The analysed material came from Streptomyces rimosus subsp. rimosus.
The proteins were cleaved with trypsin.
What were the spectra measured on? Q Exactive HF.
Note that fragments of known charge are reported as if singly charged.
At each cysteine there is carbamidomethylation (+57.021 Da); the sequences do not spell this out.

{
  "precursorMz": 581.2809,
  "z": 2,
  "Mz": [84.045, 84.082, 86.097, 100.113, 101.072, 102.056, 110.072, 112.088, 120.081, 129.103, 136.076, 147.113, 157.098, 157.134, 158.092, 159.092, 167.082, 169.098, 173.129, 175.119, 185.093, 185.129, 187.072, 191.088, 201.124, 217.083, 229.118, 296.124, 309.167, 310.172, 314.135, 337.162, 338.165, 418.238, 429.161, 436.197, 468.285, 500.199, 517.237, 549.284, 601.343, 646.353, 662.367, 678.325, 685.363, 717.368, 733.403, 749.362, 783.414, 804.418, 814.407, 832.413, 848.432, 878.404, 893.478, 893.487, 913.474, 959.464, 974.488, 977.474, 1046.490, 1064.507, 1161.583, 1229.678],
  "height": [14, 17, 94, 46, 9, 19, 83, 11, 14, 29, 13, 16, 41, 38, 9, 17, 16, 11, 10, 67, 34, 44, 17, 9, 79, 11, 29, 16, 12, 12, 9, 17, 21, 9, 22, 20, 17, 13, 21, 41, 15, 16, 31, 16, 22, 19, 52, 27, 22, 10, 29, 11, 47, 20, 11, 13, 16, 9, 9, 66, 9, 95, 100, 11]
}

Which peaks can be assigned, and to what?
84.045 imm(E-H2O) | 86.097 imm(L/I) | 102.056 imm(E) | 112.088 imm(R-NH3) | 157.098 a2 | 157.134 internal AI-CO | 158.092 y1-NH3 | 167.082 b2-H2O | 175.119 y1 | 185.093 b2 | 185.129 internal AI | 187.072 internal DA | 217.083 internal SE | 296.124 b3-H2O | 314.135 b3 | 429.161 b4 | 436.197 y3 | 500.199 b5 | 549.284 y4 | 662.367 y5 | 733.403 y6 | 848.432 y7 | 959.464 y8-H2O | 977.474 y8 | 1046.490 y9-H2O | 1064.507 y9

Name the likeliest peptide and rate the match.
PSEDAILTCR
Certainty: 99%
Competing matches: none in contention

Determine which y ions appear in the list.
y1, y3, y4, y5, y6, y7, y8 and y9.

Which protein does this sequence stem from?
Polyribonucleotide nucleotidyltransferase (pnp, A0ABY3YWZ8), residues 91 to 100.